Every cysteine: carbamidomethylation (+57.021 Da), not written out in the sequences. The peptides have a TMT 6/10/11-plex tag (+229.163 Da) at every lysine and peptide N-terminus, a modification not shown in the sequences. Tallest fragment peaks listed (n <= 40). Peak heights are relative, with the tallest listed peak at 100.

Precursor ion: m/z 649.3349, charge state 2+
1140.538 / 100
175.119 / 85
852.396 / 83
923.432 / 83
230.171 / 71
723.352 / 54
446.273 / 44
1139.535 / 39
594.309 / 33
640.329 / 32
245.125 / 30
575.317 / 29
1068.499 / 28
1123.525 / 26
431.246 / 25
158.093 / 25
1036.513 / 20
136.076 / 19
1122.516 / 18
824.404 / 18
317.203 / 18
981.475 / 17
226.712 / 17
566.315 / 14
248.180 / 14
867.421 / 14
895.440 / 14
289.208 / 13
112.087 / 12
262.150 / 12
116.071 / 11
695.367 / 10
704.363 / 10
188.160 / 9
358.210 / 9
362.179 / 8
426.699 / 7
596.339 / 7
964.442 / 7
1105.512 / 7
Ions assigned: [(175.119, "y1"), (852.396, "b5"), (923.432, "b6"), (230.171, "whole tag"), (723.352, "b4"), (446.273, "y4"), (594.309, "b3"), (640.329, "precursor-H2O++"), (245.125, "y2-NH3"), (575.317, "y5"), (431.246, "b2"), (158.093, "y1-NH3"), (1036.513, "b7"), (136.076, "immonium Y"), (824.404, "a5"), (317.203, "b1"), (981.475, "y8"), (566.315, "a3"), (867.421, "y7"), (895.440, "a6"), (289.208, "a1"), (112.087, "immonium R-NH3"), (262.150, "y2"), (695.367, "a4"), (704.363, "y6"), (358.210, "y3-NH3"), (964.442, "y8-NH3")]
Sequence: SNYEEALSR (high)
Modifications: only the fixed ones
Residues whose order the peaks leave open: none

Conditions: The origin of the sample is Arabidopsis thaliana. Experimental condition: material: whole seedlings. Digested with trypsin. Run on Q Exactive, fragmented with HCD.